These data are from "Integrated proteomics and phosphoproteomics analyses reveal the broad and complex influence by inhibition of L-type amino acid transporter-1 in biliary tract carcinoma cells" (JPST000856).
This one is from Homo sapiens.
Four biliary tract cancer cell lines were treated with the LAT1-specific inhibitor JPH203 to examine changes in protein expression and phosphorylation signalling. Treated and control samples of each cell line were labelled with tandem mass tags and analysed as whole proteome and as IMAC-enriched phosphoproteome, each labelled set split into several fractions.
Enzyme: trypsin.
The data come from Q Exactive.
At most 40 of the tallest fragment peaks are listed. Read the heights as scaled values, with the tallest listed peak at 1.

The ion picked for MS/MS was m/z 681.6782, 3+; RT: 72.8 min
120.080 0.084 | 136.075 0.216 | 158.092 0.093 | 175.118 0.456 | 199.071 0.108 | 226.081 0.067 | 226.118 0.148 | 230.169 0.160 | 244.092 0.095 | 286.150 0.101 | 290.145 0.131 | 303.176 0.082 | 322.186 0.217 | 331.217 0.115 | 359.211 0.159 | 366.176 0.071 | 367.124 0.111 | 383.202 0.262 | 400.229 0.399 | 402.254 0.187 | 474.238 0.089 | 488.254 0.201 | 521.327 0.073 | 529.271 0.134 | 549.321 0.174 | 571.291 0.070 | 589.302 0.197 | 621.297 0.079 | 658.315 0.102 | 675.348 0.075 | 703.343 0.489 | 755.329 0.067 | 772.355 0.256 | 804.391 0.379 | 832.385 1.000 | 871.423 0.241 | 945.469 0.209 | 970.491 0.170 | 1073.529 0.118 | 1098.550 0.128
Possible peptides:
* [TMT6plex]-EETNEIQVVNEEPQR 0.99
PTMs: a TMT 6/10/11-plex tag on the N-terminus
Molecular formula: C82[13C]4H140N23[15N]O33
Explained intensity: 80%
Backbone bonds with an ion: 14 of 14
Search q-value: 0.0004
Source protein: Golgi membrane protein 1 (GOLM1, Q8NBJ4)
Residues: 253-267
Neutral mass: 2042.013 Da
Stretches of unproven order: none
Assignments:
158.092  y1-NH3
175.118  y1
226.081  int(NE-H2O)
226.118  int(PQ)
230.169  tag ion
244.092  int(NE)
286.150  y2-NH3
303.176  y2
331.217  a1
359.211  b1
383.202  y3-NH3
400.229  y3
488.254  b2
529.271  y4
571.291  b3-H2O
589.302  b3
658.315  y5
675.348  a4
703.343  b4
755.329  y6-NH3
772.355  y6
804.391  a5
832.385  b5
871.423  y7
945.469  b6
970.491  y8
1073.529  b7
1098.550  y9